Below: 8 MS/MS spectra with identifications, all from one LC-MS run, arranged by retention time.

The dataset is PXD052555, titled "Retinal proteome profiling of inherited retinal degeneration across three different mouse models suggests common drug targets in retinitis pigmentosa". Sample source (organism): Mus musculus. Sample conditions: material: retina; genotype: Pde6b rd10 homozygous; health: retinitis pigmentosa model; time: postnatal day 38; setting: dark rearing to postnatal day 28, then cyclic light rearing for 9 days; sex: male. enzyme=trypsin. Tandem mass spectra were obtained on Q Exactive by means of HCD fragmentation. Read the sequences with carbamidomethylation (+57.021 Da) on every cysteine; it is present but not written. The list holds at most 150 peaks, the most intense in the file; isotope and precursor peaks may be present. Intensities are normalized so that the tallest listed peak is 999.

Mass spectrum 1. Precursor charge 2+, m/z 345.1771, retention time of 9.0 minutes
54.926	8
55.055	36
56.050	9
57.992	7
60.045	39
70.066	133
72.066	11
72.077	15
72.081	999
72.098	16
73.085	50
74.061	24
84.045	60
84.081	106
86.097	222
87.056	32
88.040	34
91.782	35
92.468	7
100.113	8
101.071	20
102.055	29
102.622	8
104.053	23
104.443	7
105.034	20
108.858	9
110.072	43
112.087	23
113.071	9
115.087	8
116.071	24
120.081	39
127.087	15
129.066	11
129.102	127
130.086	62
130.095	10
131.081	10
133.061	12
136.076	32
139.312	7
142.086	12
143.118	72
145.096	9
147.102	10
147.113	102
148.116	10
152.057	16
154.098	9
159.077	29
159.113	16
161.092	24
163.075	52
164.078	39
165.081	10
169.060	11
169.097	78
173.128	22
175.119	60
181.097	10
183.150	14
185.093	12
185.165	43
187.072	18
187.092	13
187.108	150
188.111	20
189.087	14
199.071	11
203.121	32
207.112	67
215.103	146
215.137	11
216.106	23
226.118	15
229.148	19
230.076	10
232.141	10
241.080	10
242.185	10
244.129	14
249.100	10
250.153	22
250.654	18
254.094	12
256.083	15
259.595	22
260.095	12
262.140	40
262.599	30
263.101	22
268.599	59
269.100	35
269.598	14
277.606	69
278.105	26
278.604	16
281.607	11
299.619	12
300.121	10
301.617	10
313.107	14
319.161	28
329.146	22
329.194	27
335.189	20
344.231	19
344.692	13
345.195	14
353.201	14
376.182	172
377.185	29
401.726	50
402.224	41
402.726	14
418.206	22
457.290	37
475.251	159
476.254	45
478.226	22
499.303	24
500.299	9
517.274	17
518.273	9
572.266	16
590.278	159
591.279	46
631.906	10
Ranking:
- VDVGGDK: secure
Fragment ions: immonium V = 72.081, immonium V isotope = 73.085, immonium K-NH3 = 84.081, immonium D = 88.040, y1-H2O = 129.102, y1-NH3 = 130.086, y1 = 147.113, y1 isotope = 148.116, a2 = 187.108, a2 isotope = 188.111, b2 = 215.103, b2 isotope = 216.106, int GGD = 230.076, y2-H2O = 244.129, y2 = 262.140, y3 = 319.161, int DVGG = 329.146, y4 = 376.182, y4 isotope = 377.185, y5 = 475.251, y5 isotope = 476.254, y6-H2O = 572.266, y6 = 590.278, y6 isotope = 591.279

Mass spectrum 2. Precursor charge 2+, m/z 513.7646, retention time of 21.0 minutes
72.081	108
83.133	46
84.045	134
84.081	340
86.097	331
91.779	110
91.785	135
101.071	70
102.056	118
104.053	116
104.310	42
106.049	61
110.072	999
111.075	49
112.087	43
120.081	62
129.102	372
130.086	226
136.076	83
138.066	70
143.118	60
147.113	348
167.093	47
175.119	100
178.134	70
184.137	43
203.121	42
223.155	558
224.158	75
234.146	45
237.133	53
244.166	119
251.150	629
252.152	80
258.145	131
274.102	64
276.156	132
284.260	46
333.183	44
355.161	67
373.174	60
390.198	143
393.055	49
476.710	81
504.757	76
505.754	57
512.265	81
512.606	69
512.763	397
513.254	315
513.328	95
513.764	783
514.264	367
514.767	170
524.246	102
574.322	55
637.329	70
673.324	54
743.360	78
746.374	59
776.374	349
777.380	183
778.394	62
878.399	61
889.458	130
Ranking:
- HLSDAINEK: secure
Fragment ions: immonium E-H2O = 84.045, immonium K-NH3 = 84.081, immonium L/I = 86.097, immonium E = 102.056, immonium H = 110.072, immonium H isotope = 111.075, y1-H2O = 129.102, y1-NH3 = 130.086, y1 = 147.113, a2 = 223.155, a2 isotope = 224.158, b2 = 251.150, b2 isotope = 252.152, y2-H2O = 258.145, int SDA = 274.102, y2 = 276.156, y3-NH3 = 373.174, y3 = 390.198, precursor-H2O++ = 504.757, precursor++ = 513.764, precursor++ isotope = 514.264, precursor++ 2nd isotope = 514.767, b5 = 524.246, y5 = 574.322, b6 = 637.329, y7 = 776.374, y7 isotope = 777.380, y8 = 889.458

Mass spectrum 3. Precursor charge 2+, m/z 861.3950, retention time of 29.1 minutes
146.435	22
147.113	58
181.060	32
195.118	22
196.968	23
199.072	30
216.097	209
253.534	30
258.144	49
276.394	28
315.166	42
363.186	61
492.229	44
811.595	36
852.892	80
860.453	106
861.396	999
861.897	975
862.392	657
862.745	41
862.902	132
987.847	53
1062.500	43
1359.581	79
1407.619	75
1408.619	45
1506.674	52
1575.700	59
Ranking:
- SQVSEEEGREVESEK: probable
Fragment ions: y1 = 147.113, b2-NH3 = 199.072, b2 = 216.097, y2-H2O = 258.144, b3 = 315.166, y3 = 363.186, y4 = 492.229, precursor-NH3++ = 852.892, precursor++ = 861.396, precursor++ isotope = 861.897, precursor++ 2nd isotope = 862.392, y9 = 1062.500, b12 = 1359.581, y12 = 1407.619, y12 isotope = 1408.619, y13 = 1506.674

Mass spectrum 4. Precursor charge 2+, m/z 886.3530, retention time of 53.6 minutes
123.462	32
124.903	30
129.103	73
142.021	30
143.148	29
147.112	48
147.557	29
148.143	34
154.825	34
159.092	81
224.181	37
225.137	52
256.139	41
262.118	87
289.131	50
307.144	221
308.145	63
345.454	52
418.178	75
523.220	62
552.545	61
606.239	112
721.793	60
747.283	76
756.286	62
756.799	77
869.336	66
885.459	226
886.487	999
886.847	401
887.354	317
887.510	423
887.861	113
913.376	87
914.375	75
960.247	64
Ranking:
- FNWNHCGTMTSECK: probable
Fragment ions: y1-H2O = 129.103, y1 = 147.112, immonium W = 159.092, b2 = 262.118, y2-H2O = 289.131, y2 = 307.144, y2 isotope = 308.145, y3-H2O = 418.178, y4 = 523.220, y12-NH3++ = 747.283, y8 = 913.376, y8 isotope = 914.375

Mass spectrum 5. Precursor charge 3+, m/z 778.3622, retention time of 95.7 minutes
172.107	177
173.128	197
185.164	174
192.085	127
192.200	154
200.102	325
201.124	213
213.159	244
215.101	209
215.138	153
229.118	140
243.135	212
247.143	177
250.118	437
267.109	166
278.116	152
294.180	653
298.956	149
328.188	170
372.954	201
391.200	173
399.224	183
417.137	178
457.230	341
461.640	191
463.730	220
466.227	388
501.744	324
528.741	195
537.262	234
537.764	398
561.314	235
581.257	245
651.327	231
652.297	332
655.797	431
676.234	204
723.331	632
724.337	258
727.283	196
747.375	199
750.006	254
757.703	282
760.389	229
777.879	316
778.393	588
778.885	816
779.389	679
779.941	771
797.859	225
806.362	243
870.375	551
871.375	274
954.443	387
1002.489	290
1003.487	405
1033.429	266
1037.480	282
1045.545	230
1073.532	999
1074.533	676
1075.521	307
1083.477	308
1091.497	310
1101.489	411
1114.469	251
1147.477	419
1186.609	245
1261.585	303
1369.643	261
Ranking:
- FPNRLNMEAINYM[Oxidation]AADGDFK: secure
Fragment ions: y2 = 294.180, y3-H2O = 391.200, y4 = 466.227, b8++ = 501.744, b9-NH3++ = 528.741, b9++ = 537.262, y5 = 581.257, y6 = 652.297, y7 = 723.331, y7 isotope = 724.337, y8 = 870.375, y8 isotope = 871.375, b17-NH3++ = 954.443, b8 = 1002.489, y9 = 1033.429, b9 = 1073.532, b9 isotope = 1074.533, y10-CH4SO = 1083.477, y10 = 1147.477, b10 = 1186.609

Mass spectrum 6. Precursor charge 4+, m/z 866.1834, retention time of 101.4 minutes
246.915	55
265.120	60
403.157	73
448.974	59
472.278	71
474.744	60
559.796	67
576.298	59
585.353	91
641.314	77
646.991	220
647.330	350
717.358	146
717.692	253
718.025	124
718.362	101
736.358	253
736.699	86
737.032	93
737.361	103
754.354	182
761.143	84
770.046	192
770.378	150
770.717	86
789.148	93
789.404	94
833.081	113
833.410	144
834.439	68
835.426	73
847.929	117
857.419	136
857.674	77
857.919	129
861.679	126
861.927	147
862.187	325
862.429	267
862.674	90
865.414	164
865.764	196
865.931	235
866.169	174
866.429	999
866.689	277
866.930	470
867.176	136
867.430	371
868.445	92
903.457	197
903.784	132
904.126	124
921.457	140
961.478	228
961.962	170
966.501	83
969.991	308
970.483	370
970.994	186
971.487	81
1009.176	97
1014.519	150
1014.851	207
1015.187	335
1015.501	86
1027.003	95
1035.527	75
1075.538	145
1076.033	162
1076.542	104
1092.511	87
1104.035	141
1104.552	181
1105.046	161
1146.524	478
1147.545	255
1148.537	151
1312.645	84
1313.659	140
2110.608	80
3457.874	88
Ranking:
- EYQPHVIVSTTGPNPFNTLTDRELEEYRR: probable
Fragment ions: a2 = 265.120, b3-H2O = 403.157, b8-H2O++ = 474.744, y15+++ = 646.991, y15+++ isotope = 647.330, y17+++ = 717.358, y17+++ isotope = 717.692, y17+++ 2nd isotope = 718.025, y17+++ 3rd isotope = 718.362, y18+++ = 736.358, y18+++ isotope = 736.699, y18+++ 2nd isotope = 737.032, y18+++ 3rd isotope = 737.361, b6 = 754.354, y26++++ = 761.143, y19+++ = 770.046, y19+++ isotope = 770.378, y19+++ 2nd isotope = 770.717, y13++ = 847.929, precursor-H2O++++ = 861.679, precursor-NH3++++ = 861.927, y23+++ = 903.457, y23+++ isotope = 903.784, y23+++ 2nd isotope = 904.126, y14++ = 921.457, y15-NH3++ = 961.478, b8 = 966.501, y15++ = 969.991, y26+++ = 1014.519, y26+++ isotope = 1014.851, y26+++ 2nd isotope = 1015.187, y16++ = 1027.003, b9-H2O = 1035.527, y17++ = 1075.538, y17++ isotope = 1076.033, y17++ 2nd isotope = 1076.542, y18++ = 1104.035, b21-H2O++ = 1147.545, b12 = 1312.645

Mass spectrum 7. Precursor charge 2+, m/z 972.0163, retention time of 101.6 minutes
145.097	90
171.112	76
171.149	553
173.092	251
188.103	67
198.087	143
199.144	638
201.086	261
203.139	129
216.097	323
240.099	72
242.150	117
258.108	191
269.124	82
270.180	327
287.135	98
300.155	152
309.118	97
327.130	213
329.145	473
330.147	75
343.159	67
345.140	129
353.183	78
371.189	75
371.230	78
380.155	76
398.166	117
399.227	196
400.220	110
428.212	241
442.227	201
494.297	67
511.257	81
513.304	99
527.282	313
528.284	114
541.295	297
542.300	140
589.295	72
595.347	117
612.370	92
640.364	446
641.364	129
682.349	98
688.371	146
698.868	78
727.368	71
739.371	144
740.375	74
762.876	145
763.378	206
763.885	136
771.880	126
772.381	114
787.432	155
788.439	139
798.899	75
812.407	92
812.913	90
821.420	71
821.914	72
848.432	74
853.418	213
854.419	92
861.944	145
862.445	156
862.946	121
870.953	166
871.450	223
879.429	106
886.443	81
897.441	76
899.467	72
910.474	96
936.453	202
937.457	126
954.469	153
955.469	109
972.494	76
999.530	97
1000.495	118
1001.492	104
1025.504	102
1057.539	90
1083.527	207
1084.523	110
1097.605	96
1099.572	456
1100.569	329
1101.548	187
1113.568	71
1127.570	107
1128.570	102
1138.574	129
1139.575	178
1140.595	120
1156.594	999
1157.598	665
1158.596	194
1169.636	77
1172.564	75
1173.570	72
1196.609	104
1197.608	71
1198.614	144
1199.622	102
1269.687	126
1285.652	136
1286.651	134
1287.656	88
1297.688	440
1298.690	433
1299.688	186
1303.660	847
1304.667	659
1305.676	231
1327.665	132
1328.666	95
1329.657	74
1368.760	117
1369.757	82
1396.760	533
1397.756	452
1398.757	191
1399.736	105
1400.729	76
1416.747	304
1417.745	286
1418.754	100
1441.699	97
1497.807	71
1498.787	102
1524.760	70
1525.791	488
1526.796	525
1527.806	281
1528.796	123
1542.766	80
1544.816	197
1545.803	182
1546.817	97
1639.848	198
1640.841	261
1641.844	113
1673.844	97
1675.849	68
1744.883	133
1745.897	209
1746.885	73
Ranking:
- VVAEQLFGPRAEVENTAL: secure
Fragment ions: int TA-CO = 145.097, int VA = 171.112, a2 = 171.149, int TA = 173.092, int NT-CO = 188.103, int NT-H2O = 198.087, b2 = 199.144, int AE = 201.086, y2 = 203.139, int NT = 216.097, int EQ-H2O = 240.099, int QL = 242.150, int EQ = 258.108, int NTA-H2O = 269.124, b3 = 270.180, int NTA = 287.135, int VAE = 300.155, int ENT-H2O = 327.130, int AEQ = 329.145, int AEQ isotope = 330.147, int VEN = 343.159, int ENT = 345.140, int EQL-H2O = 353.183, int EQL = 371.189, a4 = 371.230, b4 = 399.227, y4-H2O = 400.220, int VAEQ = 428.212, int AEQL = 442.227, b5 = 527.282, b5 isotope = 528.284, a6 = 612.370, b6 = 640.364, b6 isotope = 641.364, int PRAEVE = 682.349, b7 = 787.432, b7 isotope = 788.439, b16-H2O++ = 861.944, b16-H2O++ isotope = 862.445, b16-H2O++ 2nd isotope = 862.946, b16++ = 870.953, b16++ isotope = 871.450, b10 = 1097.605, y10 = 1099.572, y10 isotope = 1100.569, y11-H2O = 1138.574, y11-NH3 = 1139.575, y11 = 1156.594, y11 isotope = 1157.598, y11 2nd isotope = 1158.596, a12 = 1269.687, y12-H2O = 1285.652, y12-H2O isotope = 1286.651, y12-H2O 2nd isotope = 1287.656, b12 = 1297.688, b12 isotope = 1298.690, b12 2nd isotope = 1299.688, y12 = 1303.660, y12 isotope = 1304.667, y12 2nd isotope = 1305.676, a13 = 1368.760, a13 isotope = 1369.757, b13 = 1396.760, b13 isotope = 1397.756, b13 2nd isotope = 1398.757, y13 = 1416.747, y13 isotope = 1417.745, y13 2nd isotope = 1418.754, a14 = 1497.807, b14 = 1525.791, y14-H2O = 1526.796, y14-H2O isotope = 1527.806, y14 = 1544.816, b15 = 1639.848, b15 isotope = 1640.841, b15 2nd isotope = 1641.844, y15 = 1673.844, y16 = 1744.883, y16 isotope = 1745.897

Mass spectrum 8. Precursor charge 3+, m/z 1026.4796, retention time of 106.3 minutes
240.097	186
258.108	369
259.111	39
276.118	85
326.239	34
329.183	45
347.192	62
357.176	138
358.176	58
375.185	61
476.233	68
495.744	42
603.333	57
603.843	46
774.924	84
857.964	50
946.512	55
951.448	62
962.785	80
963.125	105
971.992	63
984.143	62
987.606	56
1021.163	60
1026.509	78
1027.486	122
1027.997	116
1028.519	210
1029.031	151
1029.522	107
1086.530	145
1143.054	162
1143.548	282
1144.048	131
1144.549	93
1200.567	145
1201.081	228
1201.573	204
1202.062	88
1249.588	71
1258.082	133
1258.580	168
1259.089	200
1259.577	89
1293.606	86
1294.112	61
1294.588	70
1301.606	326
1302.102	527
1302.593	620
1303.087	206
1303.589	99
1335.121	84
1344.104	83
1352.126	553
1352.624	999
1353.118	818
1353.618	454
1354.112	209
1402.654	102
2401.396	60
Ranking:
- SSTVTSDDNDNEYTTELELSPFSTIRR: probable
Fragment ions: b3-H2O = 258.108, b3-H2O isotope = 259.111, b3 = 276.118, a4 = 347.192, b4-H2O = 357.176, b4 = 375.185, b5 = 476.233, y10++ = 603.333, y13++ = 774.924, y8-NH3 = 946.512, y17++ = 1028.519, y19++ = 1143.054, y19++ isotope = 1143.548, y19++ 2nd isotope = 1144.048, y19++ 3rd isotope = 1144.549, y20++ = 1200.567, y21++ = 1258.082, y21++ isotope = 1258.580, y21++ 2nd isotope = 1259.089, y22++ = 1301.606, y22++ isotope = 1302.102, y22++ 2nd isotope = 1302.593, y22++ 3rd isotope = 1303.087, y23++ = 1352.126, y23++ isotope = 1352.624, y23++ 2nd isotope = 1353.118, y23++ 3rd isotope = 1353.618